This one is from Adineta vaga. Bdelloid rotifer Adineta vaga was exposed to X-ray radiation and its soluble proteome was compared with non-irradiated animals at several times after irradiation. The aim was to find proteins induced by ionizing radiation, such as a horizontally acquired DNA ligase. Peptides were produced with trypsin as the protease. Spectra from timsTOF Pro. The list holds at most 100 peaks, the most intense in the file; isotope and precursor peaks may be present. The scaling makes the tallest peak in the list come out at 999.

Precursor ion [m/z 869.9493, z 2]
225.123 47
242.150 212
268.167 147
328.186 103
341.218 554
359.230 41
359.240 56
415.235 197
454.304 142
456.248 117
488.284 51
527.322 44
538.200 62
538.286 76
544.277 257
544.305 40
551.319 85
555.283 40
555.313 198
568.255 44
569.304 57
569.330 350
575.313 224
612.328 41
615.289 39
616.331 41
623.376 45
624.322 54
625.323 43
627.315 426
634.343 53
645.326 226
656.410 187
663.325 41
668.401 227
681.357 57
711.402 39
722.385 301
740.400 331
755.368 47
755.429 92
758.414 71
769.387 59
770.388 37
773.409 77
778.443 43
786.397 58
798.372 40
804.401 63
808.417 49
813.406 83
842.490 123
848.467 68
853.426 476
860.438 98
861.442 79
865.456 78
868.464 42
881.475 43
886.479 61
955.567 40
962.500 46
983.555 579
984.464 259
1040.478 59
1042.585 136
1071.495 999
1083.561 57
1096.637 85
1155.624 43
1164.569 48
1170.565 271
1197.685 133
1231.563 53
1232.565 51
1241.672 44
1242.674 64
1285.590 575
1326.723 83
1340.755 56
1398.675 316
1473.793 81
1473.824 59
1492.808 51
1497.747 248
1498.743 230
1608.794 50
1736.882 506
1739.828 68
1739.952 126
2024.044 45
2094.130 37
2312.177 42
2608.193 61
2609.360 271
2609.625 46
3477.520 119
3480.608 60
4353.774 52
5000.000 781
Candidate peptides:
1. IQVIDVSMMFSEAIR	0.99
Monoisotopic mass: 1737.8794 Da
Error: +2.7 ppm
Share of listed intensity explained: 44%
Cleavages seen: 12 of 14
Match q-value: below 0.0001
Measured neutral mass: 1737.884 Da
Order not shown by the fragments: A13-R15
Peaks accounted for: 225.123 b2-NH3, 242.150 b2, 328.186 internal VID, 341.218 b3, 359.240 y3, 454.304 b4, 456.248 internal QVID, 488.284 y4, 551.319 b5-H2O, 569.330 b5, 575.313 y5, 668.401 b6, 722.385 y6, 755.429 b7, 804.401 y14-H2O²⁺, 813.406 y14²⁺, 853.426 y7, 886.479 b8, 984.464 y8, 1071.495 y9, 1164.569 b10, 1170.565 y10, 1285.590 y11, 1398.675 y12, 1497.747 y13, 1498.743 y13+i